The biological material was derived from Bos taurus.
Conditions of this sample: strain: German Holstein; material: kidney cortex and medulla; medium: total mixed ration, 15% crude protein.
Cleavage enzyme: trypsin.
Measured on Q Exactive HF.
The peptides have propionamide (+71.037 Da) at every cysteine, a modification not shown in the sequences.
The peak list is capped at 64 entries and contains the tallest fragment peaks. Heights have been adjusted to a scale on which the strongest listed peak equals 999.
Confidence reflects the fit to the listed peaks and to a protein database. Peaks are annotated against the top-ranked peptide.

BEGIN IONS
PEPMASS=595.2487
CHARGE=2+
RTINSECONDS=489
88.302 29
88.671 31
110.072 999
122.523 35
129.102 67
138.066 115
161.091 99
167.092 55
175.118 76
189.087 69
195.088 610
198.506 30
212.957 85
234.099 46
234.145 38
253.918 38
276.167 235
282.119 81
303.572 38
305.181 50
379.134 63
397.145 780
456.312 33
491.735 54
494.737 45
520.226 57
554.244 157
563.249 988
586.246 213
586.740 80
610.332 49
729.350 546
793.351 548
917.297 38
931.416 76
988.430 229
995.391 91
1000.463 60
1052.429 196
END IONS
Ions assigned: 175.118 -> y1, 276.167 -> y2, 793.351 -> y7, 1052.429 -> y10, 195.088 -> b2, 282.119 -> b3, 397.145 -> b4, 729.350 -> y7-64, 988.430 -> y10-64, 379.134 -> b4-18, 167.092 -> a2, 563.249 -> parent-64(2+), 586.246 -> parent-18(2+), 586.740 -> parent-17(2+), 110.072 -> imm(H)
Call: HGSDPSGM[+15.9949]ETR
Probability correct: 0.98
Intensity explained: 80%
Backbone bonds with an ion: 6 of 10
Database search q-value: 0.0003
Protein: Glutaryl-CoA dehydrogenase, mitochondrial (GCDH, Q2KHZ9)
Specificity: one end was not made by the enzyme
Order not shown by the fragments: P5-E9